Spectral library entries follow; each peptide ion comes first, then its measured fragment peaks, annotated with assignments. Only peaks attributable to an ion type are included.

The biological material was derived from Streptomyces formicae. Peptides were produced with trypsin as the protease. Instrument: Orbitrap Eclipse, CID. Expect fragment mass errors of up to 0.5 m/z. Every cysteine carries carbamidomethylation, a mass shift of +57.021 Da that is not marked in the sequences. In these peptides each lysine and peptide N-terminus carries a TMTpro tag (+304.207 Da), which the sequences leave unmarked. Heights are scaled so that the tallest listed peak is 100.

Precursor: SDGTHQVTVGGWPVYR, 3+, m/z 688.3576
x: 465.67 | intensity: 100 | assignment: b6²⁺,
x: 507.21 | intensity: 33 | assignment: b2,
x: 515.26 | intensity: 70 | assignment: b7²⁺,
x: 534.39 | intensity: 26 | assignment: y4,
x: 556.79 | intensity: 56 | assignment: b8-H2O²⁺,
x: 565.82 | intensity: 34 | assignment: b8²⁺,
x: 606.32 | intensity: 56 | assignment: b9-H2O²⁺,
x: 615.32 | intensity: 13 | assignment: b9²⁺,
x: 622.32 | intensity: 8 | assignment: y11-H2O²⁺,
x: 643.80 | intensity: 29 | assignment: b10²⁺,
x: 665.41 | intensity: 18 | assignment: b4,
x: 672.40 | intensity: 18 | assignment: b11²⁺,
x: 720.39 | intensity: 9 | assignment: y5,
x: 765.37 | intensity: 25 | assignment: b12²⁺,
x: 777.44 | intensity: 23 | assignment: y6,
x: 778.82 | intensity: 11 | assignment: y14²⁺,
x: 802.35 | intensity: 17 | assignment: b5,
x: 834.45 | intensity: 78 | assignment: y7,
x: 835.40 | intensity: 29 | assignment: y7 13C,
x: 933.50 | intensity: 33 | assignment: y8,
x: 934.46 | intensity: 14 | assignment: y8 13C,
x: 1034.54 | intensity: 73 | assignment: y9,
x: 1035.46 | intensity: 28 | assignment: y9 13C,
x: 1133.63 | intensity: 32 | assignment: y10,
x: 1134.49 | intensity: 13 | assignment: y10 13C,
x: 1261.67 | intensity: 8 | assignment: y11
Certainty: very strong